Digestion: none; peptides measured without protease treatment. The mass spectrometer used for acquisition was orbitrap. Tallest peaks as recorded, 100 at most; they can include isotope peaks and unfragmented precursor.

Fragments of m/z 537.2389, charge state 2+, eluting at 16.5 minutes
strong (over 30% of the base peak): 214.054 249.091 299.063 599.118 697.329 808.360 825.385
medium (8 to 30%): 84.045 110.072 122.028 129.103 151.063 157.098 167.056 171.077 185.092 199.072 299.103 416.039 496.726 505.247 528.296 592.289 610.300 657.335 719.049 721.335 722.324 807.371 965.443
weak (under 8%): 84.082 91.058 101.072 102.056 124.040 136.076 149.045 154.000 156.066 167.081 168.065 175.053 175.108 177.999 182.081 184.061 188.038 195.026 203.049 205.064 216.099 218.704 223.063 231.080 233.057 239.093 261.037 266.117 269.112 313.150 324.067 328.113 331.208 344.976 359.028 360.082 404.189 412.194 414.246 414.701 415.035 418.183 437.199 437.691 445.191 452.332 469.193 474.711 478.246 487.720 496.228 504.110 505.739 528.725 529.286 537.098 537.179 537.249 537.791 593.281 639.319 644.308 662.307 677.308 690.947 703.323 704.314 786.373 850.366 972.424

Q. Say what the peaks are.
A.
y7+ 825.385
y6+ 697.329
y7-NH3+ 808.360
b2+ 249.091
y5+ 610.300
y5-H2O+ 592.289
b2-CH4SO+ 185.092
y7-H2O+ 807.371
imm Q-NH3 84.045
imm Q 101.072
y1+ 182.081
imm Y 136.076
y2+ 269.112
y5-NH3+ 593.281
precursor-NH3++ 528.725
b2-H2O+ 231.080
y8+ 972.424
b3-CH4SO+ 313.150
b6+ 677.308
b8-H2O++ 437.691
y7-H2O++ 404.189

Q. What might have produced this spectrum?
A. TM(ox)QSGRQSY
Confidence in the match: high, 99%

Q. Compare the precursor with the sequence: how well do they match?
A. A theoretical m/z of 537.2377 puts the error at +2.3 ppm.

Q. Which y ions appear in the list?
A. y1, y2, y5, y6, y7 and y8.

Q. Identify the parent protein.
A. Zinc finger protein 410 (ZNF410, Q86VK4), residues 446 to 454.